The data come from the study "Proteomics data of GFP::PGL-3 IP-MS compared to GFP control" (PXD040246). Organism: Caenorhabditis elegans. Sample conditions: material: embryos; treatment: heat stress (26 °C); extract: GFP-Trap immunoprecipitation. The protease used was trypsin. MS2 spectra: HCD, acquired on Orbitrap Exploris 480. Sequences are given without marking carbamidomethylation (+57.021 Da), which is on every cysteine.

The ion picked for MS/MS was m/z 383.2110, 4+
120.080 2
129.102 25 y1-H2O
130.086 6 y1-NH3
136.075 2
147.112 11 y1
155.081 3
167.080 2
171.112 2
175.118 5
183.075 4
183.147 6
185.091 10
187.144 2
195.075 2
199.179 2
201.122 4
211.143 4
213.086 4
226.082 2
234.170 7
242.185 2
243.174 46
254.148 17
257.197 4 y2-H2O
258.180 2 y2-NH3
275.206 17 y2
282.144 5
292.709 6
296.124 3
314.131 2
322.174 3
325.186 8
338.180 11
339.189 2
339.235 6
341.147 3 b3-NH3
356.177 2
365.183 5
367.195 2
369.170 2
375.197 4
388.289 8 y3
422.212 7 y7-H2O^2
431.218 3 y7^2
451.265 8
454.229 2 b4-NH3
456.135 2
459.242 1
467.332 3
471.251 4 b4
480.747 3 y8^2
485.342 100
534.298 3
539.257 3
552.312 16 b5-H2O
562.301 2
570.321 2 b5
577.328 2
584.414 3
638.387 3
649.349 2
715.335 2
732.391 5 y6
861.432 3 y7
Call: NDKLVVENDDLKK (confidence 99%)
PTMs: none
Molecular formula: C65H112N18O24
Calculated mass: 1528.8097 Da
Intensity explained: 27%
Backbone bonds with an ion: 7 of 12
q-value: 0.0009
Taxon: Caenorhabditis elegans
Observed mass: 1528.815 Da